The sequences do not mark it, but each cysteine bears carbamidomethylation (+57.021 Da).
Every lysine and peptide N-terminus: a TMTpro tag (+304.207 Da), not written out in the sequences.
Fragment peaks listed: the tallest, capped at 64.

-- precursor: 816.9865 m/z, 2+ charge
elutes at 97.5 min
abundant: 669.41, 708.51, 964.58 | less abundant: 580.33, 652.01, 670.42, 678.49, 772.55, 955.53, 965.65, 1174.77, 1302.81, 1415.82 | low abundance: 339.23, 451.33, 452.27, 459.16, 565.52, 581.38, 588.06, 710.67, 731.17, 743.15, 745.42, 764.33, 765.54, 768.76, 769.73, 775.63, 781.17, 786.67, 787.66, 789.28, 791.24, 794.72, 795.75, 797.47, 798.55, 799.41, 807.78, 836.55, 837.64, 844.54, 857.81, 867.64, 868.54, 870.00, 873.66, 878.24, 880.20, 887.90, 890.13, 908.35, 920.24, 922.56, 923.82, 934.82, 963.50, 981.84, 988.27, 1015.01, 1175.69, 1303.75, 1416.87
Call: FLLSAQPLQLQA
Probability: 0.99
Modifications: only the fixed ones
Intensity explained: 48%
Backbone bonds with an ion: 9 of 11
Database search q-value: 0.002
From protein: Arrestin-C (ARR3, P36575)
Taxon: Homo sapiens
Peptide ends: one end was not made by the enzyme
Order not shown by the fragments: P7-L8, Q11-A12
Interpreted peaks:
mz,ion
452.27,b1
459.16,y4
565.52,b2
669.41,y6
670.42,y6+i
678.49,b3
765.54,b4
797.47,y7
836.55,b5
837.64,b5+i
955.53,y9
964.58,b6
965.65,b6+i
1174.77,b8
1175.69,b8+i
1302.81,b9
1303.75,b9+i
1415.82,b10
1416.87,b10+i

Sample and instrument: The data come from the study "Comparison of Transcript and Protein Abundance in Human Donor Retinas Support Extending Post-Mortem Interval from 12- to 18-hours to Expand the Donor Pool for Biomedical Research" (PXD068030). The sample comes from Homo sapiens. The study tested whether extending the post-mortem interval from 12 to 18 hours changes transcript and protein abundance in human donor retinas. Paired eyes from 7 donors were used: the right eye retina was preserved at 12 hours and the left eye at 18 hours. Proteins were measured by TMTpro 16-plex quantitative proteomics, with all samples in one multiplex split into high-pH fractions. Cleavage enzyme: trypsin. Instrument: Orbitrap Eclipse; fragmentation: CID. Expect fragment mass errors of up to 0.5 m/z.